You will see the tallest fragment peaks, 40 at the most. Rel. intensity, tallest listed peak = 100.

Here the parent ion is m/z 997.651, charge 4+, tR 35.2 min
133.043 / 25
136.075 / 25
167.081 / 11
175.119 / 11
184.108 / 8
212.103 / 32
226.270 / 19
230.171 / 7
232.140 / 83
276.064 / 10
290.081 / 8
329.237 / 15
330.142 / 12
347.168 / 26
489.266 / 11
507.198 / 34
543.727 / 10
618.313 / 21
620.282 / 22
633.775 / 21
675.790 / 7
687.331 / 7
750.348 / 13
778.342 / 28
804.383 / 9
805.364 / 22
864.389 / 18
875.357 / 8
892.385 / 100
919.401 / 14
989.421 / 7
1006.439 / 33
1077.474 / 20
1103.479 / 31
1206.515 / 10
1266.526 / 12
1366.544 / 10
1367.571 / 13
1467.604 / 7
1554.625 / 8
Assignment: (+229.16)-VC(+57.02)EC(+57.02)NPNYTGSAC(+57.02)DC(+57.02)SLDTSTC(+57.02)EASNGQIC(+57.02)N(+0.98)GR
How sure: confident, 99%
Chemical formula: C150[13C]4H244N47[15N]O64S6
Theoretical neutral mass: 3986.5743 Da
Intensity explained: 85%
Bond coverage: 19 of 32
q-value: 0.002
Taxon: Homo sapiens
Precursor neutral mass: 3986.575 Da
Order taken from the database: P6-N7, Y8-T19, G27-Q28
Ion assignments: y1 (175.119), y2 (232.140), y3 (347.168), y4 (507.198), y5 (620.282), y7 (805.364), y8 (919.401), y9 (1006.439), y10 (1077.474), y11 (1206.515), y12 (1366.544), y13 (1467.604), y14 (1554.625), b1 (329.237), b2 (489.266), b3 (618.313), b4 (778.342), b5 (892.385), b7 (1103.479), y3-NH3 (330.142), b5-NH3 (875.357), a4 (750.348), a5 (864.389), int(NP-CO) (184.108), int(NP) (212.103), int(C(+57.02)D) (276.064), int(C(+57.02)E) (290.081), immonium C(cam) (133.043), immonium Y (136.075), tag ion (230.171)

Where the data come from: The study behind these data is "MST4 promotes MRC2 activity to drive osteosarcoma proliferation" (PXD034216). Organism(s): Homo sapiens. Proteins were digested with trypsin. Data were collected with HCD fragmentation on Orbitrap Fusion.